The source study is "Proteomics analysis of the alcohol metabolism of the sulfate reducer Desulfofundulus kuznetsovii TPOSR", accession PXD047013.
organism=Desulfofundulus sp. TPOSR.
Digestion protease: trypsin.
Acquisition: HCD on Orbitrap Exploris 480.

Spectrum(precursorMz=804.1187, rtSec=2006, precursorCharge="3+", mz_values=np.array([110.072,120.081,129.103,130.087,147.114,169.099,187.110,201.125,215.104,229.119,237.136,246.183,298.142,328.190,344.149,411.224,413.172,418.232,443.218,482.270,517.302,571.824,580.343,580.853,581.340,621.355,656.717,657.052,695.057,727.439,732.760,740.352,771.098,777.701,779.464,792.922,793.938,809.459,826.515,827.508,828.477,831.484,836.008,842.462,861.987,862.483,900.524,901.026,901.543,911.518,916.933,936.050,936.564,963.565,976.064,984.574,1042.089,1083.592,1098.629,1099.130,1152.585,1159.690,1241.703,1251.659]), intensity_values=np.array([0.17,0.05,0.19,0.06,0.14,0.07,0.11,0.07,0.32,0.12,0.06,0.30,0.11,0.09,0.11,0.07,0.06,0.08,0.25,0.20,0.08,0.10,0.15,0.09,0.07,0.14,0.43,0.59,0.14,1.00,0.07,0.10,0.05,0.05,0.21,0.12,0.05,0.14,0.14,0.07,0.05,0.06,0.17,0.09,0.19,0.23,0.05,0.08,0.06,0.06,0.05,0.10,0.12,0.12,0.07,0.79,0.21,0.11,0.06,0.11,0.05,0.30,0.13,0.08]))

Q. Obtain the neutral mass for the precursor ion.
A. With 1.00728 as the proton mass, (m/z − 1.00728) × 3 = 2409.334 Da.

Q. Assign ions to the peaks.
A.
- 147.114: y1
- 246.183: y2
- 418.232: y4
- 517.302: y5
- 727.439: y7
- 826.515: y8
- 963.565: y9
- 1159.690: y11
- 580.343: y11++
- 779.464: y15++
- 836.008: y16++
- 900.524: y17++
- 936.050: y18++
- 984.574: y19++
- 1042.089: y20++
- 695.057: y20+++
- 1098.629: y21++
- 732.760: y21+++
- 771.098: y22+++
- 215.104: b2
- 328.190: b3
- 443.218: b4
- 740.352: b7
- 1152.585: b11
- 1251.659: b12
- 792.922: b15++
- 842.462: b16++
- 129.103: y1-H2O
- 130.087: y1-NH3
- 976.064: y19-NH3++
- 187.110: a2
- 169.099: int(PA)
- 201.125: int(DI-CO)
- 229.119: int(DI)
- 237.136: int(VH)
- 298.142: int(PAE)
- 344.149: int(DID)
- 411.224: int(PAEI)
- 413.172: int(DPAE)
- 110.072: immonium H
- 901.026: y17++ M+1
- 1099.130: y21++ M+1

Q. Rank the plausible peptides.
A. VDIDPAEIGKNVPVHVPIVGDVK
P(correct): 99%